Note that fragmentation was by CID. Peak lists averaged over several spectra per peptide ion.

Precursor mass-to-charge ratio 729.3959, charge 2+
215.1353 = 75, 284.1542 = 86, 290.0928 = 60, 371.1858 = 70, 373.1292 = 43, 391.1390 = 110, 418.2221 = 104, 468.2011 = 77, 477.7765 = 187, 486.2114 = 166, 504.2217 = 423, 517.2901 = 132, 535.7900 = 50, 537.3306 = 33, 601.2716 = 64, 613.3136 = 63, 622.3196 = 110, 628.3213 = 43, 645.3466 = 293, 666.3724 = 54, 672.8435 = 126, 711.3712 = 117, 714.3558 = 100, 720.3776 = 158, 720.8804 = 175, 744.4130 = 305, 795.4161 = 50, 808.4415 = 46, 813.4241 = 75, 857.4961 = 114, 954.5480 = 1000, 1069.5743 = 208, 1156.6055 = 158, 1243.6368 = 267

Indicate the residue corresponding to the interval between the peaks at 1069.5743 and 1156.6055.
They sit 87.0312 apart, and that matches serine (S) (residue mass 87.0320).

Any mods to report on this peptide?
No modifications to list.

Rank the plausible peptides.
LTSSDPIVQVEAAK (99%)

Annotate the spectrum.
215.1353 b2, 284.1542 b3-H2O, 290.0928 int. SSD, 371.1858 b4-H2O, 391.1390 int. TSSD, 418.2221 y4, 477.7765 y9 2+, 486.2114 b5-H2O, 504.2217 b5, 517.2901 y5, 537.3306 int. PIVQV, 601.2716 b6, 613.3136 y12-H2O 2+, 622.3196 y12 2+, 628.3213 y6-NH3, 645.3466 y6, 666.3724 int. PIVQVE, 672.8435 y13 2+, 714.3558 b7, 720.3776 prec-H2O 2+, 720.8804 prec-H2O 2+ 13C, 744.4130 y7, 795.4161 b8-H2O, 813.4241 b8, 857.4961 y8, 954.5480 y9, 1069.5743 y10, 1156.6055 y11, 1243.6368 y12

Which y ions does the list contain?
y4, y5, y6, y7, y8, y9, y10, y11, y12 and y13.

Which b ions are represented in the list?
b2, b5, b6, b7 and b8.

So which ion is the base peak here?
At m/z 954.5480: y9, corresponding to the last 9 residues (PIVQVEAAK), charge 1+.